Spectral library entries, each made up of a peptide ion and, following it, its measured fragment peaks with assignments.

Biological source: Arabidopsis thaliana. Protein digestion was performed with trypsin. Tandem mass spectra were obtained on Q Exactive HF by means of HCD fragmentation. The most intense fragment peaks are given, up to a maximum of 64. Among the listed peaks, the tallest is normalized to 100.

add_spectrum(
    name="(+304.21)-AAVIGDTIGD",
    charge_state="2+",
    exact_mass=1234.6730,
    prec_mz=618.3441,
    ms2=[
    (102.06,3),
    (112.11,3),
    (120.08,6),
    (136.08,7),
    (136.59,2),
    (143.12,1,"AV-CO internal"),
    (145.06,2),
    (169.13,2),
    (171.08,2),
    (171.11,6,"AV internal"),
    (173.06,3,"y2-H2O"),
    (183.15,2),
    (187.14,7,"TI-CO internal"),
    (189.09,2,"DT-CO internal"),
    (191.07,4,"y2"),
    (199.07,7,"DT-H2O internal"),
    (213.09,3),
    (215.14,2,"TI internal"),
    (217.08,5,"DT internal"),
    (223.14,2),
    (225.20,2),
    (228.10,3),
    (230.17,4),
    (238.08,2),
    (256.09,14,"GDT-H2O internal"),
    (274.10,7,"GDT internal"),
    (284.16,2),
    (286.14,8,"y3-H2O"),
    (304.15,2,"y3"),
    (305.21,5,"cleaved tag"),
    (330.22,3),
    (341.18,3),
    (348.26,2,"a1"),
    (358.74,2),
    (369.18,4),
    (376.25,13,"b1"),
    (387.19,2,"y4-H2O"),
    (388.29,2),
    (419.29,2,"a2"),
    (434.26,3),
    (443.77,1),
    (446.29,2),
    (447.29,36,"b2"),
    (451.32,6),
    (466.77,2),
    (518.36,8,"a3"),
    (545.35,6),
    (546.36,100,"b3"),
    (548.33,2),
    (576.33,3),
    (580.36,2),
    (631.45,2,"a4"),
    (658.44,2),
    (659.44,35,"b4"),
    (716.46,11,"b5"),
    (739.40,2),
    (763.38,2),
    (830.49,2),
    (831.49,28,"b6"),
    (888.53,3),
    (890.47,1),
    (904.54,2,"a7"),
    (914.53,16,"b7-H2O"),
    (932.54,7,"b7")
]
)
Certainty: 99%

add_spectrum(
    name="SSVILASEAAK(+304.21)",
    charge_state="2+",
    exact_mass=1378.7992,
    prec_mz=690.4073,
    ms2=[
    (101.07,6),
    (102.06,10,"immonium E"),
    (104.05,8),
    (110.07,14),
    (136.08,20),
    (158.09,6),
    (175.07,8,"b2"),
    (175.12,30),
    (185.17,8,"VI-CO internal"),
    (195.08,7),
    (199.11,9),
    (199.18,8,"IL-CO internal"),
    (213.16,6,"VI internal"),
    (227.10,24),
    (227.18,10,"IL internal"),
    (230.17,38),
    (232.18,9),
    (256.13,54,"b3-H2O"),
    (259.08,9),
    (274.14,53,"b3"),
    (288.12,9,"ASE internal"),
    (301.77,6),
    (305.21,30,"cleaved tag"),
    (327.17,7),
    (340.19,12),
    (344.18,6),
    (359.23,8,"a4"),
    (369.21,9,"b4-H2O"),
    (372.16,10),
    (387.22,25,"b4"),
    (388.29,16),
    (401.69,11),
    (418.30,7),
    (440.25,7),
    (442.27,30),
    (450.32,6),
    (450.70,10),
    (451.32,100,"y1"),
    (459.21,60),
    (507.74,11),
    (522.36,62,"y2"),
    (533.30,14),
    (534.36,14),
    (538.35,8),
    (553.33,7,"b6-H2O"),
    (573.31,7),
    (593.39,49,"y3"),
    (619.34,12),
    (649.39,22),
    (662.38,10),
    (713.38,8),
    (722.44,16,"y4"),
    (748.45,12),
    (751.39,8),
    (779.46,9),
    (809.47,35,"y5"),
    (880.51,33,"y6"),
    (917.41,24),
    (918.43,11),
    (956.51,6),
    (993.61,10),
    (1220.65,10),
    (1221.62,7),
    (1223.69,10)
]
)
Certainty: 99%